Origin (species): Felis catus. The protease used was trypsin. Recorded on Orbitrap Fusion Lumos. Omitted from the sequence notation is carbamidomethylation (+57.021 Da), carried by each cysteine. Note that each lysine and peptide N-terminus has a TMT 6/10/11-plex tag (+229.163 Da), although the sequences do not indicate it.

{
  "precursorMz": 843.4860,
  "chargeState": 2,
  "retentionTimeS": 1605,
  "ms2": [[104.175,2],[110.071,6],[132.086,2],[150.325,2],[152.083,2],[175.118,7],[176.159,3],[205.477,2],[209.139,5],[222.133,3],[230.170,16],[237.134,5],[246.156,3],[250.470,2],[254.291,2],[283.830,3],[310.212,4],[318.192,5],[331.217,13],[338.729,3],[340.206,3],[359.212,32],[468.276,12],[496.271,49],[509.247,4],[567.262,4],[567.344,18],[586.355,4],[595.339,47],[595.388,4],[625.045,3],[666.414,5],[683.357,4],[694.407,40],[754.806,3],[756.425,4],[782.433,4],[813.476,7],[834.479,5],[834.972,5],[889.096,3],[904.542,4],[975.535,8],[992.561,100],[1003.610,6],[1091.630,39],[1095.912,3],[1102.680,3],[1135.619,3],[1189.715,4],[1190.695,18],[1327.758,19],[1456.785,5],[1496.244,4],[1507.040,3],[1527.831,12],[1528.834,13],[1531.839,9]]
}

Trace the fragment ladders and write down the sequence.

Converting the precursor at m/z 843.4860 (2+) to neutral mass gives 1684.957 Da.

y ladder from the C-terminus, baseline water + proton = 19.018:
y1 175.118: +156.100 = R
y2 246.156: +71.038 = A
y 683.357: +437.201 = a stretch of undetermined residues
y 992.561: +309.204 = a stretch of undetermined residues
y 1091.630: +99.069 = V
y 1190.695: +99.065 = V
y 1327.758: +137.063 = H
End of the y ladder to MH+: 358.21 = E with the terminal +229.16

The b series goes from the N-terminus, and its starting value is a proton (1.007):
b1 359.212: +358.205 = E with the terminal +229.16
b2 496.271: +137.059 = H
b3 595.339: +99.068 = V
b4 694.407: +99.068 = V
b6 904.542: +210.135 = possibly L/I + P
b7 1003.610: +99.068 = V
b8 1102.680: +99.070 = V
b9 1189.715: +87.035 = S

Between the cleavages of b 1189.715 and y 246.156, by the precursor mass: 251.10 = possibly H + N

So far the sequence reads EHVV<gap 210.135>VVS<gap 251.10>AR, with masses in place of the unread parts.

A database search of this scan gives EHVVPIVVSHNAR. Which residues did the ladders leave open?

210.135 Da is PI, whose residues add up to 210.137.
251.10 Da is HN, whose residues add up to 251.102.
Peptide mass: 1684.958 Da (calculated).

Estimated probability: 0.99
What each peak is: 110.071 [H immonium]; 175.118 [y1]; 209.139 [int. HV-CO]; 230.170 [cleaved tag]; 237.134 [int. HV]; 246.156 [y2]; 310.212 [int. VPI]; 331.217 [a1]; 359.212 [b1]; 468.276 [a2]; 496.271 [b2]; 567.262 [y5-NH3]; 567.344 [a3]; 586.355 [b9-H2O++]; 595.339 [b3]; 666.414 [a4]; 683.357 [y6]; 694.407 [b4]; 756.425 [b12++]; 834.479 [p-H2O++]; 834.972 [p-NH3++]; 904.542 [b6]; 975.535 [y9-NH3]; 992.561 [y9]; 1003.610 [b7]; 1091.630 [y10]; 1102.680 [b8]; 1189.715 [b9]; 1190.695 [y11]; 1327.758 [y12]